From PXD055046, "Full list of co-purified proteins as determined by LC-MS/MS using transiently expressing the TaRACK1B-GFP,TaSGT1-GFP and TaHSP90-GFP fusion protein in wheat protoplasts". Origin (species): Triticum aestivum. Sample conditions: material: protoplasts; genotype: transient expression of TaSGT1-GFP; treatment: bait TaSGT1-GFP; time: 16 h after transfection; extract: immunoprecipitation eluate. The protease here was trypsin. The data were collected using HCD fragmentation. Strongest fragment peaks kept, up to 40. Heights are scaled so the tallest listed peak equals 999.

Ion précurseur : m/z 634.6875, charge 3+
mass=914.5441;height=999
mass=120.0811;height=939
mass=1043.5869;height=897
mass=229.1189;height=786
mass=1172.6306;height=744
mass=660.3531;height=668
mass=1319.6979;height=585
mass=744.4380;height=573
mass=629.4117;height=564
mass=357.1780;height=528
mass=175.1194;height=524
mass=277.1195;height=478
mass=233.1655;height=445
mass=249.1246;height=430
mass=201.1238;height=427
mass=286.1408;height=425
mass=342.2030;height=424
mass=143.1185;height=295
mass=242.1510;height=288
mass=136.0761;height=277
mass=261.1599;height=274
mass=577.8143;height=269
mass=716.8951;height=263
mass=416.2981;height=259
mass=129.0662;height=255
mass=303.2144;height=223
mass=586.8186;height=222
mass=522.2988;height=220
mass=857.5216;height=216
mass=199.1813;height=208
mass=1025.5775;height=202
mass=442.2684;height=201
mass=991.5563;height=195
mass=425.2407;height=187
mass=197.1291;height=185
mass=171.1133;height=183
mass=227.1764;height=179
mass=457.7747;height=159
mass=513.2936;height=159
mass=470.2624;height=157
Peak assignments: 120.0811 imm(F), 129.0662 b2, 143.1185 internal-GL-CO, 171.1133 internal-GL, 175.1194 y1, 199.1813 internal-LL-CO, 201.1238 internal-LD-CO, 227.1764 internal-LL, 229.1189 internal-LD, 233.1655 internal-LF-CO, 242.1510 b3, 249.1246 internal-FE-CO, 261.1599 internal-LF, 277.1195 internal-FE, 286.1408 internal-GLD, 303.2144 y2, 342.2030 internal-LDL, 357.1780 b4, 416.2981 y3, 442.2684 a5, 457.7747 y8 2+, 470.2624 b5, 513.2936 y9-H2O 2+, 522.2988 y9 2+, 577.8143 y10-H2O 2+, 586.8186 y10 2+, 629.4117 y5, 660.3531 y11 2+, 716.8951 y12 2+, 744.4380 y6, 857.5216 y7, 914.5441 y8, 1025.5775 y9-H2O, 1043.5869 y9, 1172.6306 y10, 1319.6979 y11
Hits:
1. AGLDLLFEEGLDNVIKR [highly likely, 90%]
Theoretical neutral mass: 1901.0258 Da
Share of listed intensity explained: 95%
Bonds covered: 14 of 16
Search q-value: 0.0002
Protein: alanine--glyoxylate transaminase (CFC21_102501, A0A9R1M5L6)
Protein's organism: Triticum aestivum